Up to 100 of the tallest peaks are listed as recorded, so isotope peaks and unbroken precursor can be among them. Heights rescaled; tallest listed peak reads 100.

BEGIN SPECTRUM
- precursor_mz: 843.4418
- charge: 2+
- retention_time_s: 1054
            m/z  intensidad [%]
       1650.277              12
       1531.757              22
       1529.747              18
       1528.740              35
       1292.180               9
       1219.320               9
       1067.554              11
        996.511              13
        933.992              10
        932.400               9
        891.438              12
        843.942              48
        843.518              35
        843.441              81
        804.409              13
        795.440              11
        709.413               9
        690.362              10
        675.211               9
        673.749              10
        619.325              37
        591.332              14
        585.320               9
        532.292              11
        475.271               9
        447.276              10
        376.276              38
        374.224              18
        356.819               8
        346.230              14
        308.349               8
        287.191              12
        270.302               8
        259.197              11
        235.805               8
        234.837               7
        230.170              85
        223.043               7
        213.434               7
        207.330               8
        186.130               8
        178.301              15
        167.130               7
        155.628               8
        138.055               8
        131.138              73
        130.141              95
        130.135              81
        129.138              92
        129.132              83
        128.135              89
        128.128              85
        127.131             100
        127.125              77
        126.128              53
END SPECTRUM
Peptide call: (tmt)-GSTGSAGGSSGSSTK(tmt)
How sure: 0.99
Mods: a TMT 6/10/11-plex tag on the N-terminus and a TMT 6/10/11-plex tag on K15; Chemical formula: C61[13C]8H118N18[15N]2O28; Monoisotopic mass: 1684.8634 Da; Intensity explained: 81%; Source protein: SAFB-like transcription modulator (Sltm, Q8CH25); Protein positions: 370-384; Measured neutral mass: 1684.869 Da; Stretches of unproven order: S10-T14
Peak assignments: 126.128 (reporter ion); 127.125 (reporter ion); 127.131 (reporter ion); 128.128 (reporter ion); 128.135 (reporter ion); 129.132 (reporter ion); 129.138 (reporter ion); 130.135 (reporter ion); 130.141 (reporter ion); 131.138 (reporter ion); 230.170 (tag ion); 259.197 (a1+); 287.191 (b1+); 346.230 (a2+); 374.224 (b2+); 376.276 (y1+); 447.276 (a3+); 475.271 (b3+); 532.292 (b4+); 591.332 (a5+); 619.325 (b5+); 690.362 (b6+); 795.440 (y6+); 804.409 (b8+); 843.441 (p++); 843.942 (p++ M+1); 891.438 (b9+); 996.511 (y9+); 1067.554 (y10+)

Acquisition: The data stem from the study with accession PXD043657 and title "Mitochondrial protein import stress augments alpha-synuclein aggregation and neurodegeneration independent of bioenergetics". Sample source (organism): Mus musculus. Conditions of this sample: material: spinal cord, Triton X-100 insoluble fraction; extract: 0.5% Triton X-100 insoluble fraction. The digest was prepared with trypsin. The instrument in this experiment was Orbitrap Fusion Lumos.